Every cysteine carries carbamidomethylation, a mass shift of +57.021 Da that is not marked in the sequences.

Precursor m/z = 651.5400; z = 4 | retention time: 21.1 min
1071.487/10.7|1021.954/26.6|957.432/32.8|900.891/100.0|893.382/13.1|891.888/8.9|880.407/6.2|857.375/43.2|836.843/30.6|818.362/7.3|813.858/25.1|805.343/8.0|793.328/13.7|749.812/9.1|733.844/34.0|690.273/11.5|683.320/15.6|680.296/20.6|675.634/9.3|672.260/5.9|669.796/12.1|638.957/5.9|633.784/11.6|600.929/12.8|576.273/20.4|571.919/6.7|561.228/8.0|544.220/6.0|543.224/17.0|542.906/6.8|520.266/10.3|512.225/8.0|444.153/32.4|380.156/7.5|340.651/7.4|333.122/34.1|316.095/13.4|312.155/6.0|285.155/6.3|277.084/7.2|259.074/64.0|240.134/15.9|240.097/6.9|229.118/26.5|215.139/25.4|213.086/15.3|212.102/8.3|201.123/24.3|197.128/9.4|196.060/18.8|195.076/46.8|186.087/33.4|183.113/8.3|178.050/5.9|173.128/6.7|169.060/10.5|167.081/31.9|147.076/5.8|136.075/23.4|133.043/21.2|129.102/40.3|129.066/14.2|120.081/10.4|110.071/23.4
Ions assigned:
- y4, 520.266
- y5 +C, 680.296
- y5++, 340.651
- y7 +TV, 880.407
- y9++ +RD, 576.273
- y10++ +D, 633.784
- y11++ +V, 683.320
- y12++ +T, 733.844
- y13++ +C, 813.858
- y13+++, 542.906
- y14++ +S, 857.375
- y14+++, 571.919
- y15++ +S, 900.891
- y15+++, 600.929
- y16++ +I, 957.432
- y17++ +E, 1021.954
- y18++ +V, 1071.487
- b2 +EM[Oxidation], 277.084
- b5 +GQV, 561.228
- b6 +E, 690.273
- y1-H2O, 129.102
- y13-NH3++, 805.343
- y15-H2O++, 891.888
- b2-CH4SO, 213.086
- b2-H2O, 259.074
- b3-H2O, 316.095
- b4-H2O, 444.153
- b5-H2O, 543.224
- b6-H2O, 672.260
- internal-IS-CO, 173.128
- internal-IS-H2O, 183.113
- internal-GQ, 186.087
- internal-IS, 201.123
- internal-VE, 229.118
- internal-GQV, 285.155
- internal-M[Oxidation]GQ, 333.122
- imm C(cam), 133.043
Peptide: EM[Oxidation]GQVEISSCTVDRDTVCGCRK (confident)
Modifications: oxidation on M2
Elemental formula: C100H171N33O40S4
Monoisotopic mass: 2602.1244 Da
Precursor error: +2.5 ppm
Intensity explained: 67%
Cleavages seen: 14 of 21

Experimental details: Source organism: Homo sapiens. Experimental condition: material: urine; clinical group: healthy; extract: protein fraction (ultrafiltration retentate, digested); fraction: fraction 7-9; method: LC-MS/MS, Q Exactive. Spectra were acquired by HCD fragmentation.